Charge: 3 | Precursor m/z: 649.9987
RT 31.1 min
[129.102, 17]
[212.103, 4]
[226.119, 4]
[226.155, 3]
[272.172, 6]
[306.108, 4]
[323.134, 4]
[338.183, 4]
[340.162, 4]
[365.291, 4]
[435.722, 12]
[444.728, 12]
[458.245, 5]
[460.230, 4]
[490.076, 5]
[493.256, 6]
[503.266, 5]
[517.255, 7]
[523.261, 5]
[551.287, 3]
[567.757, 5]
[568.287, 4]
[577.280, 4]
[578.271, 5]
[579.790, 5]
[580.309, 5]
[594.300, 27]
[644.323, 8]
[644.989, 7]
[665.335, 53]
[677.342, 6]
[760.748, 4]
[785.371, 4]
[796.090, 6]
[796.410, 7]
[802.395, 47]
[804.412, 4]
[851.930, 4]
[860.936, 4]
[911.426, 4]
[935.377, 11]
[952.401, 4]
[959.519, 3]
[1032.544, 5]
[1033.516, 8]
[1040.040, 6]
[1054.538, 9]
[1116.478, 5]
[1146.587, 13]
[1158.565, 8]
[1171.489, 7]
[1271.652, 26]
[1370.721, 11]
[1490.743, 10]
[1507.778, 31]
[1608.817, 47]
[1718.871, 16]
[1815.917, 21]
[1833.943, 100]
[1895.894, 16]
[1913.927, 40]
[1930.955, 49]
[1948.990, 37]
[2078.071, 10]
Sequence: NPQTHVIENLHAAAYRN (confident)
Modifications: none
Elemental formula: C84H130N28O26
Monoisotopic mass: 1946.9711 Da
Error: +1.6 ppm
Annotated peaks: 523.26: y(4); 594.30: y(5); 665.34: y(6); 802.40: y(7); 458.25: y(8)^2; 1158.57: y(10); 579.79: y(10)^2; 1271.65: y(11); 1370.72: y(12); 1507.78: y(13); 1608.82: y(14); 1833.94: y(16); 212.10: b(2); 340.16: b(3); 578.27: b(5); 677.34: b(6); 460.23: b(8)^2; 1033.52: b(9); 517.26: b(9)^2; 1146.59: b(10); 1815.92: b(16); 577.28: y(5)-NH3; 785.37: y(7)-NH3; 1490.74: y(13)-NH3; 796.41: y(14)-NH3^2; 1718.87: y(15)-H2O; 323.13: b(3)-NH3; 644.32: precursor-NH3^3; 226.12: int PQ; 338.18: int THV

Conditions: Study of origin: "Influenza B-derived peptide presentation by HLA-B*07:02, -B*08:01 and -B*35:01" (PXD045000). The sample analysed here came from Homo sapiens. Keep in mind that nobody digested this sample with a protease before measuring it. Instrument: Q Exactive.